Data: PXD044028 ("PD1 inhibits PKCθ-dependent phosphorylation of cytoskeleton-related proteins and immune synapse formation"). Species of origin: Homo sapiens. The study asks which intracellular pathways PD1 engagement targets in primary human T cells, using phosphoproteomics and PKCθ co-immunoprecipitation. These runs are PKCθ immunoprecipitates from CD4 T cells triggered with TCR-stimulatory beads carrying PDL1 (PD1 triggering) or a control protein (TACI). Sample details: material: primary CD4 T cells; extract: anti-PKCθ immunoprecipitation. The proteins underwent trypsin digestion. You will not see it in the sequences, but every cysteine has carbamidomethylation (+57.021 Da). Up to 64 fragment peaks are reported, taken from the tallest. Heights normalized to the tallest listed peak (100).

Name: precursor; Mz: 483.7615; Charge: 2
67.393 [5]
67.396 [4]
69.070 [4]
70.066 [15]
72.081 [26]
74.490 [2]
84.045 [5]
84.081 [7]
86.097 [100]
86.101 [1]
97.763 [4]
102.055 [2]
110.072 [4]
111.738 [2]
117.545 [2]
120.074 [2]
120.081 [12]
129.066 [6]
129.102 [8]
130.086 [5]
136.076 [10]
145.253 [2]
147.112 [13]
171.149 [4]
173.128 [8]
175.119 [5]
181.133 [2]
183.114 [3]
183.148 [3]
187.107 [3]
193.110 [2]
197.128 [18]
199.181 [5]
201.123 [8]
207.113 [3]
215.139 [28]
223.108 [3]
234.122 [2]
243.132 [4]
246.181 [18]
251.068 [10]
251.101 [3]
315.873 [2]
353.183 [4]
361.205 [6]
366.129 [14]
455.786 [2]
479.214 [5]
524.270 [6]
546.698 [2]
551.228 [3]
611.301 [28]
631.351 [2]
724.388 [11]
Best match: EIISYDVK, confident
Chemical formula: C44H71N9O15 | Monoisotopic mass: 965.5070 Da | Precursor mass error: +1.5 ppm | Bonds covered: 6 of 7 | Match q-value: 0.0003 | Protein's organism: Homo sapiens | Observed mass: 965.508 Da | Residues whose order the peaks leave open: E1-I2
Annotation: {"147.112": "y(1)", "246.181": "y(2)", "361.205": "y(3)", "524.270": "y(4)", "611.301": "y(5)", "724.388": "y(6)", "243.132": "b(2)", "129.102": "y(1)-H2O", "130.086": "y(1)-NH3", "102.055": "a(1)", "215.139": "a(2)", "173.128": "internal IS-CO", "183.114": "internal IS-H2O", "201.123": "internal IS", "223.108": "internal SY-CO", "251.101": "internal SY", "366.129": "internal SYD", "479.214": "internal ISYD", "72.081": "Imm-V", "84.045": "Imm-E-H2O", "84.081": "Imm-K-NH3", "86.097": "Imm-L/I", "136.076": "Imm-Y"}